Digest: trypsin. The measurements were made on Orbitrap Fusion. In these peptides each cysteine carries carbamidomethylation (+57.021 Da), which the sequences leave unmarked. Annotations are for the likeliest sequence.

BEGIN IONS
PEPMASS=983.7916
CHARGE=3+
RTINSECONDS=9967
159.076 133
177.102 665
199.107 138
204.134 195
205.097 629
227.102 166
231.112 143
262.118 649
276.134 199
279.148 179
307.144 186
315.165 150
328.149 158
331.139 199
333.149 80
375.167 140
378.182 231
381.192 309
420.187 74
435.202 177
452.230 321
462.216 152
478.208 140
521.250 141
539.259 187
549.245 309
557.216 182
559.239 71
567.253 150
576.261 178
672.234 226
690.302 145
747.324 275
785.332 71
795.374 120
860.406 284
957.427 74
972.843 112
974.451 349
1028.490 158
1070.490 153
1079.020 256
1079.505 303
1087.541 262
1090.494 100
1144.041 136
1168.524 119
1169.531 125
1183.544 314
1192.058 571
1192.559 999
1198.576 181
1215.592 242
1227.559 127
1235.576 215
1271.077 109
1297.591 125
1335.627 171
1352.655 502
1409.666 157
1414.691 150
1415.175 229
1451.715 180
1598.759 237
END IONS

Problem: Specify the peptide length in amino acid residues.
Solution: 28 residues long.

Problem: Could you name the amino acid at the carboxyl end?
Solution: Lysine, symbol K.

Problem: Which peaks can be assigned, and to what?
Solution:
m/z 1192.56: y22^2 M+1
m/z 177.10: a2
m/z 262.12: b3
m/z 205.10: b2
m/z 1192.06: y22^2
m/z 1352.66: y12
m/z 974.45: y9
m/z 1183.54: y22-NH3^2
m/z 549.25: b6-H2O
m/z 860.41: y8
m/z 747.32: y7
m/z 1087.54: y10
m/z 1079.02: y20^2
m/z 1215.59: y11
m/z 1235.58: y23^2
m/z 276.13: GFA internal
m/z 204.13: y2
m/z 539.26: a6
m/z 557.22: PETGGD internal
m/z 1198.58: y11-NH3
m/z 1451.72: y13
m/z 576.26: y5
m/z 1335.63: y12-NH3
m/z 227.10: PE internal
m/z 1028.49: y19^2
m/z 328.15: PET internal
m/z 462.22: y4
m/z 567.25: b6
m/z 315.17: y3-H2O
m/z 690.30: y6
m/z 199.11: PE-CO internal
m/z 159.08: AS internal
m/z 1271.08: y24^2
m/z 957.43: y9-NH3
m/z 559.24: y5-NH3

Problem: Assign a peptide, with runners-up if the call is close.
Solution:
1. GFGFASPETGGDDIFVHQLNLGNNEEGK	0.99